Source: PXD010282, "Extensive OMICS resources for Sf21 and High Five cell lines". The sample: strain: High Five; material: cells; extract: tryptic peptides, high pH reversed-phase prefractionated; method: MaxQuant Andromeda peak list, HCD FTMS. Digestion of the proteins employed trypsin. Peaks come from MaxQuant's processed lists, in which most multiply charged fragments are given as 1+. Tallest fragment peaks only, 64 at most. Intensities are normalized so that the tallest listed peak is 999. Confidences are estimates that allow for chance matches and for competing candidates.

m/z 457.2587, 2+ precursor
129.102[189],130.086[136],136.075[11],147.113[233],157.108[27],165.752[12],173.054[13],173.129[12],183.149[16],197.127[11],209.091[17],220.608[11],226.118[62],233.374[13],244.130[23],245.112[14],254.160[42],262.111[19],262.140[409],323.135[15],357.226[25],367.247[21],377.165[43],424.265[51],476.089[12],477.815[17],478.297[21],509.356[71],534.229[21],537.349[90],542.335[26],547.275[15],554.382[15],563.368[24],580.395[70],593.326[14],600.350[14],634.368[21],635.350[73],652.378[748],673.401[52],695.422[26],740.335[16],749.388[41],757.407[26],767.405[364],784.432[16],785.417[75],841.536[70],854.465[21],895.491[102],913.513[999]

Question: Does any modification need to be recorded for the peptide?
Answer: None.

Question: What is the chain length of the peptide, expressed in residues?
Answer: The peptide is 8 residues long.

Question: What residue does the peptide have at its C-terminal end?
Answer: The residue is lysine (K).

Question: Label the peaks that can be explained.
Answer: y1-H2O at 129.10 | y1-NH3 at 130.09 | y1 at 147.11 | y2-H2O at 244.13 | y2-NH3 at 245.11 | b2 at 254.16 | y2 at 262.14 | b3 at 367.25 | y3 at 377.17 | b4 at 424.27 | a5 at 509.36 | b5 at 537.35 | y5 at 547.28 | b6-H2O at 634.37 | b6-NH3 at 635.35 | b6 at 652.38 | b7-H2O at 749.39 | y7 at 757.41 | b7 at 767.41 | prec at 913.51

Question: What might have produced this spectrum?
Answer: RPLGLDDK, 99%

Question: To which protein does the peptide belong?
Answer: Bromodomain adjacent to zinc finger domain protein 1A (SFRICE_001954, A0A2H1VPS5, Spodoptera frugiperda), residues 1032 to 1039 (not unique: other genes encoding it, 3).

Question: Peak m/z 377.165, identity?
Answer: That's y3 at m/z 377.165, in other words the last 3 residues (DDK), charge 1+.